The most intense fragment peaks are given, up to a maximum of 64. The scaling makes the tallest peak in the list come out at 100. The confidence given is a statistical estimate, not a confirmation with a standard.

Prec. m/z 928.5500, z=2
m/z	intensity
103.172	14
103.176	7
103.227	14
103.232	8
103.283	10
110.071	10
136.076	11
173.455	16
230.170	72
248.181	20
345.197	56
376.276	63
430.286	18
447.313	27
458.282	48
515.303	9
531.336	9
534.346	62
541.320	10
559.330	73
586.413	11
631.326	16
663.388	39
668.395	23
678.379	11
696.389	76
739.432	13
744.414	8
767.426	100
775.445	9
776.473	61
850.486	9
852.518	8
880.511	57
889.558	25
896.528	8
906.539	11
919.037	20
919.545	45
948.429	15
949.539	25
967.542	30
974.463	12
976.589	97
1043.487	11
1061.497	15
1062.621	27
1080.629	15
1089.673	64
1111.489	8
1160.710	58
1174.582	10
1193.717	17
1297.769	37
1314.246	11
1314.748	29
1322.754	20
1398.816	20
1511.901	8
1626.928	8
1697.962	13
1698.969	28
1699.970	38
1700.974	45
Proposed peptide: [TMT6plex]-DLTHAISILESAK[TMT6plex]
Match confidence: 0.99
Formula: C77[13C]8H144N18[15N]2O25
Calculated mass: 1855.0821 Da
Explained intensity: 75%
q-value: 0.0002
Observed mass: 1855.085 Da
Residues the ladder does not order: none
Ion assignments:
103.172	14	?
103.176	7	?
103.227	14	?
103.232	8	?
103.283	10	?
110.071	10	Imm-H
136.076	11	?
173.455	16	?
230.170	72	cleaved tag
248.181	20	?
345.197	56	b1
376.276	63	y1
430.286	18	a2
447.313	27	y2
458.282	48	b2
515.303	9	?
531.336	9	a3
534.346	62	y3
541.320	10	b3-H2O
559.330	73	b3
586.413	11	?
631.326	16	?
663.388	39	y4
668.395	23	a4
678.379	11	b4-H2O
696.389	76	b4
739.432	13	a5
744.414	8	?
767.426	100	b5
775.445	9	?
776.473	61	y5
850.486	9	?
852.518	8	a6
880.511	57	b6
889.558	25	y6
896.528	8	?
906.539	11	?
919.037	20	?
919.545	45	prec-H2O^2+
948.429	15	?
949.539	25	b7-H2O
967.542	30	b7
974.463	12	?
976.589	97	y7
1043.487	11	?
1061.497	15	?
1062.621	27	b8-H2O
1080.629	15	b8
1089.673	64	y8
1111.489	8	?
1160.710	58	y9
1174.582	10	?
1193.717	17	b9
1297.769	37	y10
1314.246	11	?
1314.748	29	?
1322.754	20	b10
1398.816	20	y11
1511.901	8	y12
1626.928	8	?
1697.962	13	?
1698.969	28	?
1699.970	38	?
1700.974	45	?

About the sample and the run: organism=Homo sapiens. Proteins were proteolysed with trypsin. Tandem mass spectra were obtained on Orbitrap Fusion by means of HCD fragmentation.